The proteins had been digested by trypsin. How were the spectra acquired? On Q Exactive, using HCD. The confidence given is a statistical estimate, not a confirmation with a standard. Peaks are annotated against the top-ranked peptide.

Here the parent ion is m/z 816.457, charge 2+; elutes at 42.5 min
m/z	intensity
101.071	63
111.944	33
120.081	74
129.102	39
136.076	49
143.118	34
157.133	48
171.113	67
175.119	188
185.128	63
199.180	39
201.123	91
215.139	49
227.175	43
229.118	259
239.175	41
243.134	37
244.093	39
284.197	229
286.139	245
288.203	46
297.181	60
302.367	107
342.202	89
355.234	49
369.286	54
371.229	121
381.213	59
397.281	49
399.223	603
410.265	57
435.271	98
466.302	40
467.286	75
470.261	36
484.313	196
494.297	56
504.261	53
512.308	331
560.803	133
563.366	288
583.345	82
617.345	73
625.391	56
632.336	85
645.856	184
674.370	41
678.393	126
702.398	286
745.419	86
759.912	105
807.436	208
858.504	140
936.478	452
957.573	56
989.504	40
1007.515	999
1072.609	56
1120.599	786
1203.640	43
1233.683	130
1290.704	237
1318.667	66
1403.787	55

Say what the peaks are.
[(175.119, "y1 +R"), (288.203, "y2 +I"), (435.271, "y3 +F"), (563.366, "y4 +K"), (678.393, "y5 +D"), (807.436, "y6 +E"), (936.478, "y7 +E"), (1007.515, "y8 +A"), (504.261, "y8 2+"), (1120.599, "y9 +L"), (560.803, "y9 2+"), (1233.683, "y10 +L"), (617.345, "y10 2+"), (1290.704, "y11 +G"), (645.856, "y11 2+"), (1403.787, "y12 +L"), (702.398, "y12 2+"), (759.912, "y13 2+ +D"), (229.118, "b2 +ID"), (342.202, "b3 +L"), (399.223, "b4 +G"), (512.308, "b5 +L"), (625.391, "b6 +L"), (989.504, "y8-H2O"), (381.213, "b4-H2O"), (494.297, "b5-H2O"), (201.123, "a2"), (371.229, "a4"), (484.313, "a5"), (143.118, "int(LG-CO)"), (157.133, "int(LA-CO)"), (171.113, "int(LG)"), (185.128, "int(LA)"), (199.180, "int(LL-CO)"), (227.175, "int(LL)"), (284.197, "int(LGL)"), (286.139, "int(DLG)"), (355.234, "int(GLLA)"), (397.281, "int(LGLL)"), (120.081, "imm(F)")]

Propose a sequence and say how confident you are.
IDLGLLAEEDKFIR [99%]

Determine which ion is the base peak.
The ion y8 accounts for m/z 1007.515: the last 8 residues (AEEDKFIR), charge 1+.

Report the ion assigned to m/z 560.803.
Ion y9 2+ is the peak at m/z 560.803: the last 9 residues (LAEEDKFIR), charge 2+.